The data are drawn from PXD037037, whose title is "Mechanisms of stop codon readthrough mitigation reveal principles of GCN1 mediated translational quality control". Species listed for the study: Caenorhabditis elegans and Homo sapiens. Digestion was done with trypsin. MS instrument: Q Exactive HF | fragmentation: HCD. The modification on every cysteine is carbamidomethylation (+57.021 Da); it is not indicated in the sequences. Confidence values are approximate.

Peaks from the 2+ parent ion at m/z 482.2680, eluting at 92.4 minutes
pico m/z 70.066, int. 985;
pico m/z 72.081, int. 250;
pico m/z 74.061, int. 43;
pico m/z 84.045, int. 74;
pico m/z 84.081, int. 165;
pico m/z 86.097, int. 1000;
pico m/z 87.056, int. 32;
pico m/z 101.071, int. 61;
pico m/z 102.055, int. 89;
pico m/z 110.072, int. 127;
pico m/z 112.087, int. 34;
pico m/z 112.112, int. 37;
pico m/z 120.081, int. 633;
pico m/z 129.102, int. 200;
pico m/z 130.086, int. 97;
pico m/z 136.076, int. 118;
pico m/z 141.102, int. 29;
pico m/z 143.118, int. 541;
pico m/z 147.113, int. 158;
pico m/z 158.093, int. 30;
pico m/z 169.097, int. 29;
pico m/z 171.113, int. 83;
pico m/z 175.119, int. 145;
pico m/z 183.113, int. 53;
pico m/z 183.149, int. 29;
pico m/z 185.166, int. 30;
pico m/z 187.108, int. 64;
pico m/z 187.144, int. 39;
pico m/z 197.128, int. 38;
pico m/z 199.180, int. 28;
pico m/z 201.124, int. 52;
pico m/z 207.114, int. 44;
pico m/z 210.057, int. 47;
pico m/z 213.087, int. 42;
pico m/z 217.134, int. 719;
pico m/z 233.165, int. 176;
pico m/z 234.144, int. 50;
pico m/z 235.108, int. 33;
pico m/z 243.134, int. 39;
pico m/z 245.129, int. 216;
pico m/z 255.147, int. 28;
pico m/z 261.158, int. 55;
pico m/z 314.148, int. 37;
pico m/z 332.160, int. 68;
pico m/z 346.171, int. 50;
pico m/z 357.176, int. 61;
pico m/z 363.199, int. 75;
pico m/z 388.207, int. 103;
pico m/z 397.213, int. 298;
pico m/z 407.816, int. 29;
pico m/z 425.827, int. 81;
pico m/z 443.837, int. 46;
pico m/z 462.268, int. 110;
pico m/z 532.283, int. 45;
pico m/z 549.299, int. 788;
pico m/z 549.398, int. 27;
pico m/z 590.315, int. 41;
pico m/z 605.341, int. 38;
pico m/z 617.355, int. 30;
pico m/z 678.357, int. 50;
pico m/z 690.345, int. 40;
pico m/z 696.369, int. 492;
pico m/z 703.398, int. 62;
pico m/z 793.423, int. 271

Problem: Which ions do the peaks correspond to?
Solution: 175.119 (y(1)); 363.199 (y(3)); 462.268 (y(4)); 549.299 (y(5)); 696.369 (y(6)); 793.423 (y(7)); 397.213 (y(7)++); 171.113 (b(2)); 158.093 (y(1)-NH3); 346.171 (y(3)-NH3); 678.357 (y(6)-H2O); 388.207 (y(7)-H2O++); 143.118 (a(2)); 169.097 (int SV-H2O); 183.113 (int VT-H2O); 187.108 (int SV); 201.124 (int VT); 207.114 (int FS-CO); 217.134 (int PF-CO); 235.108 (int FS); 245.129 (int PF); 314.148 (int PFS-H2O); 332.160 (int PFS); 70.066 (immonium P); 72.081 (immonium V); 74.061 (immonium T); 86.097 (immonium L/I); 112.087 (immonium R-NH3); 120.081 (immonium F)

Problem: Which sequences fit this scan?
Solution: GLPFSVTSR (99%)

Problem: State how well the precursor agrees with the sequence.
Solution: Using the theoretical m/z of 482.2665, one obtains an error of +3.0 ppm.

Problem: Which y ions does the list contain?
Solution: y1, y3, y4, y5, y6 and y7.